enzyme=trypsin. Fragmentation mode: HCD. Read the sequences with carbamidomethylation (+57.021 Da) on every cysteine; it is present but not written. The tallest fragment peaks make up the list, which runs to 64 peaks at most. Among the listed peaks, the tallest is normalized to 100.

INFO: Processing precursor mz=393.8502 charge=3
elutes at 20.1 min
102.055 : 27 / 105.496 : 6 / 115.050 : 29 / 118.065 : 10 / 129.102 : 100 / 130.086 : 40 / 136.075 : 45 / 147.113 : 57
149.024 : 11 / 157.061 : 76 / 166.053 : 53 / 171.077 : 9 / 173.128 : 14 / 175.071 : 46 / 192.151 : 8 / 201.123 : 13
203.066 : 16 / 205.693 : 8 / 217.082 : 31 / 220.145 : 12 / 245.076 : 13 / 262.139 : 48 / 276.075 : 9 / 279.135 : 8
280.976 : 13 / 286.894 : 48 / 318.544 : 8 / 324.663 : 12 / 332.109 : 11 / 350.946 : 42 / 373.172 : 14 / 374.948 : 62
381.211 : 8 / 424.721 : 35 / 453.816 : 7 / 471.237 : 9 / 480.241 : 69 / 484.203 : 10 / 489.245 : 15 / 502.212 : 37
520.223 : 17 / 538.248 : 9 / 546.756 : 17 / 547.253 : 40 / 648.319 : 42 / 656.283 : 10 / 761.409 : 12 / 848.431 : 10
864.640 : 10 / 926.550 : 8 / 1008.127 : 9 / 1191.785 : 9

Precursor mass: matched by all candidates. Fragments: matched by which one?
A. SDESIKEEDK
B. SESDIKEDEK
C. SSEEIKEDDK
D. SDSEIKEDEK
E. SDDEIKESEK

A - SDESIKEEDK. Matching b and y ions: 12 for A, 8 for B, 4 for C, 9 for D and 4 for E.

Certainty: very strong, 99%
Fragment annotation: [(147.113, "y1"), (262.139, "y2"), (520.223, "y4"), (648.319, "y5"), (324.663, "y5^2+"), (761.409, "y6"), (848.431, "y7"), (424.721, "y7^2+"), (489.245, "y8^2+"), (546.756, "y9^2+"), (203.066, "b2"), (332.109, "b3"), (129.102, "y1-H2O"), (130.086, "y1-NH3"), (373.172, "y3-H2O"), (502.212, "y4-H2O"), (480.241, "y8-H2O^2+"), (175.071, "a2"), (173.128, "int(SI-CO)"), (201.123, "int(SI)"), (217.082, "int(ES)"), (245.076, "int(DE)"), (102.055, "Imm-E")]